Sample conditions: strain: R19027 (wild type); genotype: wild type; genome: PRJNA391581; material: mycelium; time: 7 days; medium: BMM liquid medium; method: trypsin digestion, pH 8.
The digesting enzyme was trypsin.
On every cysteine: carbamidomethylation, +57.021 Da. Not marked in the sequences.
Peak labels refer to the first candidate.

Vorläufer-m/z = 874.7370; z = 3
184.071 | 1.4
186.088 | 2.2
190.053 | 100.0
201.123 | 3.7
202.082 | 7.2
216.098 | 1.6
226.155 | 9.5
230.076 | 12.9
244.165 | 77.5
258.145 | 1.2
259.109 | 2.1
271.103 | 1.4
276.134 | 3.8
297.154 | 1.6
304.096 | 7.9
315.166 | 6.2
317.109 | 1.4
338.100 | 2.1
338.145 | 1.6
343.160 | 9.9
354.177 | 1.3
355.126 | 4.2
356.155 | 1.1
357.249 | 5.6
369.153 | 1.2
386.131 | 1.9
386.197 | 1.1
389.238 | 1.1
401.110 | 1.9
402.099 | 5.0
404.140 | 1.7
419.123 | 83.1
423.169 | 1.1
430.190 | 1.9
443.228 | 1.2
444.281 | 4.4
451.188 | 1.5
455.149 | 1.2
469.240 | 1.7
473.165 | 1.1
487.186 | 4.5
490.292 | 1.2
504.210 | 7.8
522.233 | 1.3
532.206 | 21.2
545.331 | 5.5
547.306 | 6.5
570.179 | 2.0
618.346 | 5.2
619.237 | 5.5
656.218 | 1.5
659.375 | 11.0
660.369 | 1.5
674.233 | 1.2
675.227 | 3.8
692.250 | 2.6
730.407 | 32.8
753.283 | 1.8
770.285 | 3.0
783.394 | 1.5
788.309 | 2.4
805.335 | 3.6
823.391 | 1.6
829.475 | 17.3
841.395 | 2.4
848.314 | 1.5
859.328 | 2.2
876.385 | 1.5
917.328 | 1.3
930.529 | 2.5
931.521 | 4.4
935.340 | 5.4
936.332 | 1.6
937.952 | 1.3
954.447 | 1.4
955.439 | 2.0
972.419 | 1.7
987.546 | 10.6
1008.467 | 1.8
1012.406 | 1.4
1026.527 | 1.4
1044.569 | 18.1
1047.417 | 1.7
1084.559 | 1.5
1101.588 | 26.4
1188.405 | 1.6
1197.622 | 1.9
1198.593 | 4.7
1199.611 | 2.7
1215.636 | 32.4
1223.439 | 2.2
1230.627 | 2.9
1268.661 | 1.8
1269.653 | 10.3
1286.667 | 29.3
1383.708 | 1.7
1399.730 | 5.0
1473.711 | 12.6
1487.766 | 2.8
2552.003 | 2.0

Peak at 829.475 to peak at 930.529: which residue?
Subtraction gives 101.054, which matches the residue mass of threonine (T) (101.048).

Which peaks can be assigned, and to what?
244.17 → y_2 +PK
357.25 → y_3 +I
444.28 → y_4 +S
545.33 → y_5 +T
659.38 → y_6 +N
730.41 → y_7 +A
829.48 → y_8 +V
930.53 → y_9 +T
987.55 → y_10 +G
1044.57 → y_11 +G
1101.59 → y_12 +G
1215.64 → y_13 +N
1286.67 → y_14 +A
190.05 → b_1 +(ac)-M(ox)
304.10 → b_2 +N
419.12 → b_3 +D
532.21 → b_4 +I
619.24 → b_5 +S
848.31 → b_7 +DN
935.34 → b_8 +S
1223.44 → b_11 +SNS
226.16 → y_2-18
1084.56 → y_12-17
1197.62 → y_13-18
1198.59 → y_13-17
1268.66 → y_14-18
1269.65 → y_14-17
355.13 → b_3-64
401.11 → b_3-18
402.10 → b_3-17
917.33 → b_8-18
504.21 → a_4
184.07 → int(NS-18)
186.09 → int(AN)
201.12 → int(IS)
202.08 → int(NS)
216.10 → int(NT)
230.08 → int(ND)
258.15 → int(GTV)
297.15 → int(NSL-18)
315.17 → int(NSL)
317.11 → int(SDN)
343.16 → int(NDI)
404.14 → int(SDNS)
430.19 → int(NDIS)

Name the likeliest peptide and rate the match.
(ac)-M(ox)NDISDNSSNSLANGGGTVANTSIPK
Conf.: firm
Competing matches: n/a
Apparently also in the isolation window: FQGGEQGWQLAGTLEK/2 at m/z 874.93, with b_2 276.13, y_3 389.24, y_5 547.31, y_6 618.35, b_14 1473.71